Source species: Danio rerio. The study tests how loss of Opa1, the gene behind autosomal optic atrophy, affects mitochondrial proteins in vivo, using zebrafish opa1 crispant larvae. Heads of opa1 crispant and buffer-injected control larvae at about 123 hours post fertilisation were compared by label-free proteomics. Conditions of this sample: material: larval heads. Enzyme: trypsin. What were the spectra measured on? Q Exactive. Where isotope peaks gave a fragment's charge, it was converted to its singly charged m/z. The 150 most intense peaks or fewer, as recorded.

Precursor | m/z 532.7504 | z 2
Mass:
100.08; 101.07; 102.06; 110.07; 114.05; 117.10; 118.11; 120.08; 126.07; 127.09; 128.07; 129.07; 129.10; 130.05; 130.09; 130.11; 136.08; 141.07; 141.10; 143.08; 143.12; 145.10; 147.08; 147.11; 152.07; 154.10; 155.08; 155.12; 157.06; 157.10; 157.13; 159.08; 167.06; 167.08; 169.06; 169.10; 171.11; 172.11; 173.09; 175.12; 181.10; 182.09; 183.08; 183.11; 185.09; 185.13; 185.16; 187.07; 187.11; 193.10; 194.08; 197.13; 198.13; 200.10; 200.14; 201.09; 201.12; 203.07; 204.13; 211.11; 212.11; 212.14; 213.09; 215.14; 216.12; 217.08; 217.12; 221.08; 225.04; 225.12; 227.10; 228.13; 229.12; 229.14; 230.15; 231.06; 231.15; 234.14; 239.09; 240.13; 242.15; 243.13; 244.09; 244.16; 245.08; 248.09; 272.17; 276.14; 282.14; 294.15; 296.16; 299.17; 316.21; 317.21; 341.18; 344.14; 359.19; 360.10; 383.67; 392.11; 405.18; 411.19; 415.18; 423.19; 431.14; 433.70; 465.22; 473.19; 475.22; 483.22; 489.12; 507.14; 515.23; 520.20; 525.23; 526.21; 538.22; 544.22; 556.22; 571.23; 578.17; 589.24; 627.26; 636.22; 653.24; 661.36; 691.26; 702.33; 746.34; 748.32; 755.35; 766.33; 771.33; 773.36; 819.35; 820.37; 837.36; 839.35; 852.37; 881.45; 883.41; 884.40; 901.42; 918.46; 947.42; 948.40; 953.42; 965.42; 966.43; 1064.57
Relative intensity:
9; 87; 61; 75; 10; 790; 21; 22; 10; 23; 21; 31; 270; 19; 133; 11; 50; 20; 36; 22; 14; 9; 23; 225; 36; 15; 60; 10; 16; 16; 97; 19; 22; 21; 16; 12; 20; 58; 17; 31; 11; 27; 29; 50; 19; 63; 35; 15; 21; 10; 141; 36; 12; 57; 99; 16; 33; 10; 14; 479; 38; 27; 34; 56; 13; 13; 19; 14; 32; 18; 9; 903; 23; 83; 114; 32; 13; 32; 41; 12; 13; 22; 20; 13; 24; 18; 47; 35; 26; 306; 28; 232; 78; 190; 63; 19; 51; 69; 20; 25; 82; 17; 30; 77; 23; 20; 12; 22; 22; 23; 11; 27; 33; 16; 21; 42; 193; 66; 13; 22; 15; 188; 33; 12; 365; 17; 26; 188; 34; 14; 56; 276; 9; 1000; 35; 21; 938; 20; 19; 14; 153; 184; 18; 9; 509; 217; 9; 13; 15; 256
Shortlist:
* VQALDDEM[+15.9949]K - almost certain, 99%
Calculated monoisotopic mass: 1063.4856 Da | Intensity explained: 67% | Bonds covered: 8 of 8 | Protein's organism: Danio rerio | Measured neutral mass: 1063.486 Da
Ions assigned: y1 (147.11) | y2 (294.15) | y3 (423.19) | y4 (538.22) | y5 (653.24) | y6 (766.33) | y6(2+) (383.67) | y7 (837.36) | y8 (965.42) | b2 (228.13) | b3 (299.17) | y1-H2O (129.10) | y1-NH3 (130.09) | y2-CH4SO (230.15) | y2-H2O (276.14) | y3-CH4SO (359.19) | y3-H2O (405.18) | y4-H2O (520.20) | y5-CH4SO (589.24) | y5-NH3 (636.22) | y6-CH4SO (702.33) | y6-H2O (748.32) | y7-CH4SO (773.36) | y7-H2O (819.35) | y8-CH4SO (901.42) | y8-H2O (947.42) | y8-NH3 (948.40) | b2-NH3 (211.11) | b3-NH3 (282.14) | a2 (200.14) | internal AL-CO (157.13) | internal QA-CO (172.11) | internal AL (185.13) | internal QA (200.10) | internal LD-CO (201.12) | internal DD-CO (203.07) | internal DE-CO (217.08) | internal LD (229.12) | internal DD (231.06) | internal DE (245.08) | internal LDD (344.14) | internal DDE (360.10) | internal DEM[+15.9949] (392.11) | internal ALDD (415.18) | internal LDDE (473.19) | internal DDEM[+15.9949] (507.14) | Imm-Q (101.07) | Imm-E (102.06) | y1-H2O 13C (130.11) | b2-NH3 13C (212.11) | b2 13C (229.14) | y2-CH4SO 13C (231.15)